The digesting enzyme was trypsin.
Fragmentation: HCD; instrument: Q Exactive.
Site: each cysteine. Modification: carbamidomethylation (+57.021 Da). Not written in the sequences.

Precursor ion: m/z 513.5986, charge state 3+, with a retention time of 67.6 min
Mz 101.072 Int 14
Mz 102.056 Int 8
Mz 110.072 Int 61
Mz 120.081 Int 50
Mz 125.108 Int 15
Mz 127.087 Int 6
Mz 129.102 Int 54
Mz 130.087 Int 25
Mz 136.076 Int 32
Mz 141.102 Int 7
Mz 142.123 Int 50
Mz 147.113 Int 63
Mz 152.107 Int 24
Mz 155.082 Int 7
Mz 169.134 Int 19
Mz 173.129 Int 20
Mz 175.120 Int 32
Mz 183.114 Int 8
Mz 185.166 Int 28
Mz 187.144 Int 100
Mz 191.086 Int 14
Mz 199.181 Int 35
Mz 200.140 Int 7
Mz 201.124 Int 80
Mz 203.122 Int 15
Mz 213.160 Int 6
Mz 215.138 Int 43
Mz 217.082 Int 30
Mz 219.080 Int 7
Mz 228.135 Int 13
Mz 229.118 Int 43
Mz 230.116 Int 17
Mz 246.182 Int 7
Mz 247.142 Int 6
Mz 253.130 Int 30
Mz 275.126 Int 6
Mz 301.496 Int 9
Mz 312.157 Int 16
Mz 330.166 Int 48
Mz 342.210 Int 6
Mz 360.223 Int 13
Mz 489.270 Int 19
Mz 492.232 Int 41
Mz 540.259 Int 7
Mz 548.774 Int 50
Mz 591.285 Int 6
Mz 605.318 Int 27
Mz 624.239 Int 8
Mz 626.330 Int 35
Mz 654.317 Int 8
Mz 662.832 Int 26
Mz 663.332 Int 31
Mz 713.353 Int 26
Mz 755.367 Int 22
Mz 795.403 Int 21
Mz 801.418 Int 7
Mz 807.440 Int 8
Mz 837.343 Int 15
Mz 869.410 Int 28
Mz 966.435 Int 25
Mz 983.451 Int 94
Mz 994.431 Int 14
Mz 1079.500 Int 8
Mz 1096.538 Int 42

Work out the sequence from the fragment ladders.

The neutral mass calculated from the precursor m/z 513.5986 and charge 3+ is 1537.774 Da.

y fragments, read from the C-terminus, starting with one water and one proton (19.018):
y1 147.113: +128.095 = K
y2 246.182: +99.069 = V
y3 360.223: +114.041 = N
y4 489.270: +129.047 = E
y5 626.330: +137.060 = H
y6 755.367: +129.037 = E
y7 869.410: +114.043 = N
y8 983.451: +114.041 = N
y9 1096.538: +113.087 = L/I
End of the y ladder to MH+: 442.24 = a stretch of undetermined residues

Reading from the N-terminal end, the b series starts at a proton (1.007):
b2 215.138: +214.131 = perhaps L/I + T (order unknown)
b3 330.166: +115.028 = D

Between the cleavages of b 330.166 and y 1096.538, by the precursor mass: 113.08 = L/I

From these steps alone: {214.131}DLLNNEHENVK. L = Leu or Ile.

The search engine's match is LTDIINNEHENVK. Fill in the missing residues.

Gap 214.131 -> LT (214.132)
Whole peptide: calculated 1537.774 Da, measured 1537.774.

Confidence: confident, 99%
Assignments:
imm E 102.056
imm H 110.072
y1-H2O 129.102
y1-NH3 130.087
y1 147.113
a2 187.144
int IN-CO 200.140
int DI-CO 201.124
b2 215.138
int TD 217.082
int IN 228.135
int DI 229.118
y2 246.182
b3-H2O 312.157
b3 330.166
y3 360.223
y4 489.270
y8++ 492.232
y9-NH3++ 540.259
y9++ 548.774
y10++ 605.318
y5 626.330
y11-NH3++ 654.317
y11++ 662.832
y11++ 13C 663.332
y12++ 713.353
y6 755.367
y7 869.410
y8-NH3 966.435
y8 983.451
y9-NH3 1079.500
y9 1096.538